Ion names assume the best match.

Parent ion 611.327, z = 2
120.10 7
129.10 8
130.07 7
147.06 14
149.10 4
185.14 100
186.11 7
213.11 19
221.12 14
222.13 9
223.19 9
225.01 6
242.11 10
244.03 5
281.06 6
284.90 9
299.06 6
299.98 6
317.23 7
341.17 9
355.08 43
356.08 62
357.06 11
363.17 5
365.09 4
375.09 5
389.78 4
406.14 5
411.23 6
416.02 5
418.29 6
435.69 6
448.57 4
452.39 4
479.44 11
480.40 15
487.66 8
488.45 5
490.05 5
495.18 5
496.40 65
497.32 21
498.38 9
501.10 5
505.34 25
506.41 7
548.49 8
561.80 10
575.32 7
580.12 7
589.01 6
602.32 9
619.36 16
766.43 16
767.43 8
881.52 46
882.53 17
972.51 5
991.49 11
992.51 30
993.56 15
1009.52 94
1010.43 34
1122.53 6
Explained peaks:
ion	m/z
imm F	120.10
y1-H2O	129.10
y1	147.06
a2	185.14
b2	213.11
y2-H2O	242.11
y3	317.23
b3	341.17
y4	418.29
y9-H2O²⁺	496.40
y5	505.34
y5 isotope	506.41
y10²⁺	561.80
a5	575.32
y6	619.36
y7	766.43
y7 isotope	767.43
y8	881.52
y8 isotope	882.53
y9-H2O	991.49
y9-NH3	992.51
y9-NH3 isotope	993.56
y9	1009.52
y9 isotope	1010.43
y10	1122.53
Matches:
  VIQDFNSTGIK - 0.99
Mods: none
Elemental formula: C54H88N14O18
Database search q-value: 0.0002
Protein: Ig-like, group 2 (Ccel_3406, B8I1Q9)
Species: Ruminiclostridium cellulolyticum
Neutral mass: 1220.639 Da

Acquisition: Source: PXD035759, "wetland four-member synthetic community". Sample details: organism: Ruminiclostridium cellulolyticum + Desulfovibrio vulgaris + Methanospirillum hungatei + Methanosaeta concilii; strain: H10 + Hildenborough + JF-1 + GP6; material: cells (quad-culture cell pellet); medium: modified VM medium with 10 g/L cellulose. The digestion used trypsin. MS instrument: LTQ Orbitrap Elite | fragmentation: HCD. Fragment masses are of low resolution, good to about 0.5 m/z.